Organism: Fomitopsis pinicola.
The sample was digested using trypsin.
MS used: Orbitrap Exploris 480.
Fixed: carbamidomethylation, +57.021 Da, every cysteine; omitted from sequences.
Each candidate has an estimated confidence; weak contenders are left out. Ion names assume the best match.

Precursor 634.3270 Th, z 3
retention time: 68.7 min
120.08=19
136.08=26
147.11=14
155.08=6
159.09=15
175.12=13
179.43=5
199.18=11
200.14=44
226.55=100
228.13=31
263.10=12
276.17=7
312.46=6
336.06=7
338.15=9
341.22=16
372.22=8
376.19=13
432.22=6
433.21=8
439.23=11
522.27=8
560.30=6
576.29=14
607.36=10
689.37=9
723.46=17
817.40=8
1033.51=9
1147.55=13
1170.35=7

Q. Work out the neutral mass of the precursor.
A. A neutral mass of 1899.959 Da follows from (m/z − 1.00728) × 3.

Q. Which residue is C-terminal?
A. R, that is, arginine.

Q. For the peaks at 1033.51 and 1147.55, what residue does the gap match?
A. The observed gap, 114.04, agrees with the residue mass of asparagine (N), 114.04.

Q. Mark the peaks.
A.
136.08	imm. Y
159.09	imm. W
175.12	y1
200.14	a2
228.13	b2
276.17	y2
341.22	b3
439.23	y3
576.29	y4
689.37	y5
1033.51	y8
1147.55	y9

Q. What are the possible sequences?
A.
1. NLILNWNDTQLHYTR (confident)

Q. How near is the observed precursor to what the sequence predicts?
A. Calculation gives m/z 634.3270, hence an error of 0.0 ppm.

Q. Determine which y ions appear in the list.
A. y1, y2, y3, y4, y5, y8 and y9.

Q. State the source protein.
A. Alpha-1,4 glucan phosphorylase (FOMPIDRAFT_1124792, S8FLU7, Fomitopsis schrenkii), residues 95 to 109.